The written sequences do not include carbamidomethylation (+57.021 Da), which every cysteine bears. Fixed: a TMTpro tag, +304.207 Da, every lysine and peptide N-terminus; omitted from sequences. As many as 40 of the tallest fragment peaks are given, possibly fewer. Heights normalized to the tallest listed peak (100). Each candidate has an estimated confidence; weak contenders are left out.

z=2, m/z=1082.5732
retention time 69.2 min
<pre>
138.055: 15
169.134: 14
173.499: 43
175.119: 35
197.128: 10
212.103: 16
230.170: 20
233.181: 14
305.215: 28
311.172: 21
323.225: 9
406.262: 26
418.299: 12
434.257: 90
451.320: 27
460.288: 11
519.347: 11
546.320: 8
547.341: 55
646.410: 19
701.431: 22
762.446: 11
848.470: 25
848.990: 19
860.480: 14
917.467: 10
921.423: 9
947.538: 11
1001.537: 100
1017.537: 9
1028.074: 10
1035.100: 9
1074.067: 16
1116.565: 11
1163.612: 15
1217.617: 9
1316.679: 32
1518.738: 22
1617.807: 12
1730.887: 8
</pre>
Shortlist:
- EIVSDVTDGNEQLSVVR [almost certain]
Molecular formula: C85[13C]7H155N23[15N]2O34 | Calculated mass: 2163.1344 Da | Share of listed intensity explained: 65% | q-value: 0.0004 | Precursor neutral mass: 2163.132 Da | Order not shown by the fragments: S4-D5, G9-E11, Q12-L13, S14-V16
Peak assignments: {"175.119": "y1", "460.288": "y4", "701.431": "y6", "1001.537": "y9", "1116.565": "y10", "1217.617": "y11", "1316.679": "y12", "1518.738": "y14", "1617.807": "y15", "1730.887": "y16", "434.257": "b1", "547.341": "b2", "646.410": "b3", "848.470": "b5", "947.538": "b6", "1163.612": "b8", "406.262": "a1", "519.347": "a2", "1074.067": "precursor-NH3++", "305.215": "intact tag"}

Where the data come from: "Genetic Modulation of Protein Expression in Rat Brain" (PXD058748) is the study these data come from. The sample material stems from Rattus norvegicus. The sample: material: whole brain. Proteolytic enzyme: trypsin. The instrument was Orbitrap Fusion, and the fragmentation method was HCD.